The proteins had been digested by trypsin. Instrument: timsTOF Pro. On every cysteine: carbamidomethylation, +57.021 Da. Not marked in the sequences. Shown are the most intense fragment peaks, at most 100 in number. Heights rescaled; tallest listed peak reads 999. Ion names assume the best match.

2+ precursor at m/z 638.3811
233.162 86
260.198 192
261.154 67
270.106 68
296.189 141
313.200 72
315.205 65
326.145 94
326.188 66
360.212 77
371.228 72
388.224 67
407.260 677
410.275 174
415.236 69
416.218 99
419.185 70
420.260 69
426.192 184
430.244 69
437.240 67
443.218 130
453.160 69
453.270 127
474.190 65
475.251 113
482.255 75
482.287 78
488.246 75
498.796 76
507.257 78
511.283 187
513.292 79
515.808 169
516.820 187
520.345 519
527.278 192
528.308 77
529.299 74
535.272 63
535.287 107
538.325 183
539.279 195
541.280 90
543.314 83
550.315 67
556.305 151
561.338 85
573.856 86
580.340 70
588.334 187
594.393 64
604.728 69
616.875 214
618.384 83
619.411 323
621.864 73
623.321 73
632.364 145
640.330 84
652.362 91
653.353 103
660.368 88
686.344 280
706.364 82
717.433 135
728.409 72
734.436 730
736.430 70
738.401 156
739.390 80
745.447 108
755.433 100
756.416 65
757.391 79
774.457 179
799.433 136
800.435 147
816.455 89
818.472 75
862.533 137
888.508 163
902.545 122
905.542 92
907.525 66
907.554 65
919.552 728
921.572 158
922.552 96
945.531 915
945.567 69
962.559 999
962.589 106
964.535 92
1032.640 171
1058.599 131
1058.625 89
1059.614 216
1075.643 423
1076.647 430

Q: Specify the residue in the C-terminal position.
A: K, that is, lysine.

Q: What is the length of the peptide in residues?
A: 11 amino acid residues.

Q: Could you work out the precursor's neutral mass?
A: That works out to 1274.748 Da: (m/z − 1.00728) × 2.

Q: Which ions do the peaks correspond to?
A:
  260.20 y2
  407.26 y3
  520.35 y4
  619.41 y5
  734.44 y6
  905.54 y7
  453.27 y7++
  962.56 y8
  1075.64 y9
  538.33 y9++
  371.23 b4
  756.42 b7
  888.51 y7-NH3
  945.53 y8-NH3
  1058.63 y9-NH3
  296.19 b3-H2O
  640.33 b6-NH3
  738.40 b7-H2O
  739.39 b7-NH3
  443.22 internal-GK[Carbamyl]DV
  475.25 internal-DVLF
  1076.65 y9 iso1

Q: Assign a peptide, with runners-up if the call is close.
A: SLLGK[Carbamyl]DVLFLK (90%)